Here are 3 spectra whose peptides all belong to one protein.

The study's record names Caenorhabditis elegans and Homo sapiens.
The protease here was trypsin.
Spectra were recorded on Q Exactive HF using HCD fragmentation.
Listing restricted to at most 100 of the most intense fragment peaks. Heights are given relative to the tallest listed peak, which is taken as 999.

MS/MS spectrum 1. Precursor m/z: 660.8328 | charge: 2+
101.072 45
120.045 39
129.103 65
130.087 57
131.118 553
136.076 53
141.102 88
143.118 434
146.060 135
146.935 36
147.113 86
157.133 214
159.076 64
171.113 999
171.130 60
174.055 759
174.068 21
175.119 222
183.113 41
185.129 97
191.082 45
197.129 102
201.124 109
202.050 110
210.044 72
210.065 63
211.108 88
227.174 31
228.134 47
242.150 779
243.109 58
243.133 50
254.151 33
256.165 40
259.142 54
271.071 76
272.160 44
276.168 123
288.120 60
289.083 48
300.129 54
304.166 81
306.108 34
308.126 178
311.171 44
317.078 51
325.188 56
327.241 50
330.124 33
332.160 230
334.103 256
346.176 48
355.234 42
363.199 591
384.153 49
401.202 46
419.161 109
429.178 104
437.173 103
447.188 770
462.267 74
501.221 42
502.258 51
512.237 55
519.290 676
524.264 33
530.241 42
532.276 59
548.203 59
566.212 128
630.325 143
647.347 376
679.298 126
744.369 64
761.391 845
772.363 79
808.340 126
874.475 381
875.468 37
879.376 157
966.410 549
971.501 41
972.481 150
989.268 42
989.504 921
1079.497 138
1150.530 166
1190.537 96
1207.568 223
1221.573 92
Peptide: LW[Dioxidation]DLNQGVSTR - 0.90
Interpreted peaks: 175.119 y1, 276.168 y2, 363.199 y3, 462.267 y4, 519.290 y5, 647.347 y6, 761.391 y7, 874.475 y8, 989.504 y9, 1207.568 y10, 332.160 b2, 447.188 b3, 259.142 y2-NH3, 346.176 y3-NH3, 502.258 y5-NH3, 630.325 y6-NH3, 744.369 y7-NH3, 971.501 y9-H2O, 972.481 y9-NH3, 1190.537 y10-NH3, 429.178 b3-H2O, 304.166 a2, 228.134 int LN, 243.109 int NQ, 300.129 int NQG, 306.108 int W[Dioxidation]D-CO, 334.103 int W[Dioxidation]D, 101.072 Imm-Q

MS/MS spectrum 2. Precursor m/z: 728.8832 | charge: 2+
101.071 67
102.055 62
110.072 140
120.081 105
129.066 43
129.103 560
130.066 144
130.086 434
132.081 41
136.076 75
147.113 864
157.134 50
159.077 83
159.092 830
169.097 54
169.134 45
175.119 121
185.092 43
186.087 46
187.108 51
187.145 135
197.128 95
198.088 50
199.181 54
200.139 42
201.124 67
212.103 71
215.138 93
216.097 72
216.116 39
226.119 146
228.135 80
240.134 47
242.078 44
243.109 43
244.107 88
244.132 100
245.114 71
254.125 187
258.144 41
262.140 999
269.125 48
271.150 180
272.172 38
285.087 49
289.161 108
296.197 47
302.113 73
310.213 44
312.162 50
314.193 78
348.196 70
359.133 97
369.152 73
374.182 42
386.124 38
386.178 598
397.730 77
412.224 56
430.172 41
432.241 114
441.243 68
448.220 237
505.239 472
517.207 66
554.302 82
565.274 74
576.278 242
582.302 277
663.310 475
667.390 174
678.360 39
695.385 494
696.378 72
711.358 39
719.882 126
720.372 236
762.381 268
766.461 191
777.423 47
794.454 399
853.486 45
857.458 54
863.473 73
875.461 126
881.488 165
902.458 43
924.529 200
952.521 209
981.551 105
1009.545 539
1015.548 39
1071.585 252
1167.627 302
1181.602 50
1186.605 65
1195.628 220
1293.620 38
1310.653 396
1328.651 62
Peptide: NRDPVIVSAGWDK - 0.99
Interpreted peaks: 147.113 y1, 262.140 y2, 448.220 y3, 505.239 y4, 576.278 y5, 663.310 y6, 762.381 y7, 875.461 y8, 1071.585 y10, 1186.605 y11, 271.150 b2, 386.178 b3, 582.302 b5, 695.385 b6, 348.196 b6++, 794.454 b7, 397.730 b7++, 881.488 b8, 441.243 b8++, 952.521 b9, 1009.545 b10, 1195.628 b11, 1310.653 b12, 129.103 y1-H2O, 130.086 y1-NH3, 244.132 y2-H2O, 245.114 y2-NH3, 857.458 y8-H2O, 254.125 b2-NH3, 369.152 b3-NH3, 565.274 b5-NH3, 678.360 b6-NH3, 777.423 b7-NH3, 863.473 b8-H2O, 432.241 b8-H2O++, 1293.620 b12-NH3, 554.302 a5, 667.390 a6, 766.461 a7, 853.486 a8, 924.529 a9, 981.551 a10, 1167.627 a11, 719.882 p-H2O++, 720.372 p-NH3++, 101.071 int AG-CO, 129.066 int AG, 159.077 int SA, 169.097 int VS-H2O, 169.134 int PV-CO, 187.108 int VS, 197.128 int PV, 198.088 int SAG-H2O, 216.097 int SAG, 240.134 int VSA-H2O, 244.107 int GW, 258.144 int VSA, 302.113 int WD, 310.213 int PVI, 359.133 int GWD, 430.172 int AGWD, 159.092 Imm-W

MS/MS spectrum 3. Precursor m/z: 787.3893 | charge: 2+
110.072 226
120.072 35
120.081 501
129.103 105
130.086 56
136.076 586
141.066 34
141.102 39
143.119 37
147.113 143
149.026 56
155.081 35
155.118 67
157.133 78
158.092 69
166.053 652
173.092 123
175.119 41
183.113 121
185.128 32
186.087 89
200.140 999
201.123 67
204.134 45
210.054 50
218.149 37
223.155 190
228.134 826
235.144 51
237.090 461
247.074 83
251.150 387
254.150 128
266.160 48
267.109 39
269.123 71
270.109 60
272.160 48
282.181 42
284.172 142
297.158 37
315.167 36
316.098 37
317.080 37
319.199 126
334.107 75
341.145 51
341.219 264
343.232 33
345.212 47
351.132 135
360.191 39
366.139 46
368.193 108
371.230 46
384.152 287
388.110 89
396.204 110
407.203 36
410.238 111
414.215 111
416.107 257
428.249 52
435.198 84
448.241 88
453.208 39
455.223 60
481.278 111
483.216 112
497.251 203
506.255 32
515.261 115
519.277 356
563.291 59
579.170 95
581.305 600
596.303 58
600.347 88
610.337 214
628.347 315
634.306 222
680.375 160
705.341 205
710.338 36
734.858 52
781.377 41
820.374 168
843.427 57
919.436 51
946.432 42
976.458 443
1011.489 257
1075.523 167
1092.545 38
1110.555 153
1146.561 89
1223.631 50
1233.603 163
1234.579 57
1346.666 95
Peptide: HLYTLPGNDVINAM[Oxidation] - 0.99
Interpreted peaks: 166.053 y1, 237.090 y2, 351.132 y3, 563.291 y5, 946.432 y9, 251.150 b2, 414.215 b3, 515.261 b4, 628.347 b5, 1011.489 b9, 506.255 b9++, 1110.555 b10, 1223.631 b11, 173.092 y2-CH4SO, 334.107 y3-NH3, 396.204 b3-H2O, 497.251 b4-H2O, 610.337 b5-H2O, 1092.545 b10-H2O, 223.155 a2, 600.347 a5, 269.123 int PGN, 384.152 int PGND, 596.303 int PGNDVI, 110.072 Imm-H, 136.076 Imm-Y

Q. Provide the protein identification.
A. Small ribosomal subunit protein RACK1 (rack-1, Q21215, Caenorhabditis elegans).

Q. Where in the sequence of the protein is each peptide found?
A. LWDLNQGVSTR (95-105), NRDPVIVSAGWDK (166-178), HLYTLPGNDVINAM (232-245).

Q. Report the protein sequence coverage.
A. 12% of the protein: 38 of 325 residues.